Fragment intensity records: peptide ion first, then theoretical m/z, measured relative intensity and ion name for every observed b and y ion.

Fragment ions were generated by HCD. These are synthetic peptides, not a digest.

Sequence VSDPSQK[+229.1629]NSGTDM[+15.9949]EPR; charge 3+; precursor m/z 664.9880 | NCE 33
175.119   3 (y1)
187.108   11 (b2)
272.172   36 (y2)
302.135   9 (b3)
486.272   7 (b7^2+)
543.293   24 (b8^2+)
548.250   16 (y4)
586.809   3 (b9^2+)
663.277   8 (y5)
665.844   17 (b11^2+)
690.343   39 (y10^2+)
754.372   19 (y11^2+)
764.324   6 (y6)
797.888   29 (y12^2+)
821.346   30 (y7)
846.415   100 (y13^2+)
903.928   22 (y14^2+)
908.378   19 (y8)
947.444   22 (y15^2+)
1022.421   22 (y9)

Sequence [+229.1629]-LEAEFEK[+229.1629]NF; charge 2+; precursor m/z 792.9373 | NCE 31
343.254   70 (b1)
472.297   74 (b2)
543.334   40 (b3)
637.387   60 (y3)
653.376   68 (b7^2+)
672.377   65 (b4)
710.398   100 (b8^2+)
766.430   26 (y4)
819.445   32 (b5)
913.498   56 (y5)
948.488   69 (b6)
1042.541   37 (y6)
1113.578   74 (y7)
1242.620   80 (y8)

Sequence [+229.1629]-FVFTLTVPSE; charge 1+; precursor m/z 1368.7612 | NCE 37
332.145   6 (y3)
377.239   79 (b1)
476.307   83 (b2)
623.375   69 (b3)
724.423   100 (b4)
837.507   47 (b5)
938.555   43 (b6)

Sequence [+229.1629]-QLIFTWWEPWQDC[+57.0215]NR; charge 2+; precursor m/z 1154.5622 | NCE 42
175.119   15 (y1)
289.162   3 (y2)
358.229   100 (b1)
449.193   40 (y3)
471.313   69 (b2)
564.219   5 (y4)
584.397   33 (b3)
692.278   3 (y5)
731.465   15 (b4)
832.513   10 (b5)
878.357   2 (y6)
975.410   22 (y7)
1018.592   2 (b6)
1104.453   2 (y8)
1204.672   1 (b7)
1290.532   1 (y9)
1476.611   1 (y10)
1577.659   1 (y11)
1724.727   1 (y12)

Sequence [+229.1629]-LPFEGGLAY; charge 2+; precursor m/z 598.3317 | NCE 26
182.081   14 (y1)
253.118   18 (y2)
343.254   4 (b1)
587.375   3 (b3)
716.418   6 (b4)
773.440   3 (b5)
830.461   100 (b6)
943.545   44 (b7)
1014.582   16 (b8)